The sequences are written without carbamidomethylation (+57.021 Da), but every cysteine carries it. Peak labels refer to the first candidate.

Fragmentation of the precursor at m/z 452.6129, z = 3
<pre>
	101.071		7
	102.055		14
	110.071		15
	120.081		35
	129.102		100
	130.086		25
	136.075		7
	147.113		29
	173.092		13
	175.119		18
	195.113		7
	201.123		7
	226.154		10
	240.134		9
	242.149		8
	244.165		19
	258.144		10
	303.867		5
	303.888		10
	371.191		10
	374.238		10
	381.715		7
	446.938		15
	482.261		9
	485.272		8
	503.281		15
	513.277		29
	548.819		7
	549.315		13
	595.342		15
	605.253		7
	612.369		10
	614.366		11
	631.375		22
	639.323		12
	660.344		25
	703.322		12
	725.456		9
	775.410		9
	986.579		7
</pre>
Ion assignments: 147.113 y1 +K; 374.238 y3 +VQ; 503.281 y4 +E; 631.375 y5 +K; 986.579 y8 +ELI; 614.366 y10++ +LQ; 612.369 b5; 725.456 b6 +I; 129.102 y1-H2O; 130.086 y1-NH3; 258.144 y2-NH3; 485.272 y4-H2O; 548.819 y9-H2O++; 549.315 y9-NH3++; 482.261 b4-NH3; 595.342 b5-NH3; 446.938 precursor-NH3+++; 371.191 internal LQE; 101.071 Imm-Q; 102.055 Imm-E
Likeliest peptide: KLQELIKEVQK - confident
Modifications: none
Chemical formula: C61H110N16O18
Precursor mass error: -1.1 ppm
Organism: Homo sapiens

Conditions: This one is from Homo sapiens. Recorded for this sample: material: right atrium biopsy; clinical group: mitral valve regurgitation; fraction: 1. Protease for the digest: trypsin. Fragmentation by HCD; spectra measured on Q Exactive.